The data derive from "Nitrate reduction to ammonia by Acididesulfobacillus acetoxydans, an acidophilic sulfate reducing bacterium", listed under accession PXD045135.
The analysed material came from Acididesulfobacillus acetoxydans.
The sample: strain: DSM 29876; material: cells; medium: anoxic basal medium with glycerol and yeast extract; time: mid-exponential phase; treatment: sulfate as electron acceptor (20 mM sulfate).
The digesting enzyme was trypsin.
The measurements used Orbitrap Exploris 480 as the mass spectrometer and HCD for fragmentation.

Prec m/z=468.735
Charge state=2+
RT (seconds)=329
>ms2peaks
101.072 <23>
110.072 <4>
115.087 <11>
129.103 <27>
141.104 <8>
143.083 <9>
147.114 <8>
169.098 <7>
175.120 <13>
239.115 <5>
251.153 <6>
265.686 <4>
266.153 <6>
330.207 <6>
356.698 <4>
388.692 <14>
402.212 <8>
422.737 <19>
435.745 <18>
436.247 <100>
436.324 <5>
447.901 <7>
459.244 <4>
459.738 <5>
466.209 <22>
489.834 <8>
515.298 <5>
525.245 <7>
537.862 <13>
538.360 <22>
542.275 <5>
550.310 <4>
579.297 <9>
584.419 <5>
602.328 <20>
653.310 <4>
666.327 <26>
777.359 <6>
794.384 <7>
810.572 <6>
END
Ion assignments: imm. Q at 101.07, a2 at 115.09, b2 at 143.08, y1 at 175.12, y7-H2O++ at 388.69, y4-CH4SO at 402.21, y4 at 466.21, y5-CH4SO at 515.30, y5 at 579.30, y6-CH4SO at 602.33, y6 at 666.33, y7-NH3 at 777.36, y7 at 794.38
Rank 1: AAQSLGM[Oxidation]SR - 99%
Molecular formula: C36H65N13O14S
Intensity explained: 35%
From protein: RNA polymerase sigma factor 54 interaction domain protein (DEACI_1252, A0A8S0W7C9)
Species: Acididesulfobacillus acetoxydans
Residues whose order the peaks leave open: G6-S8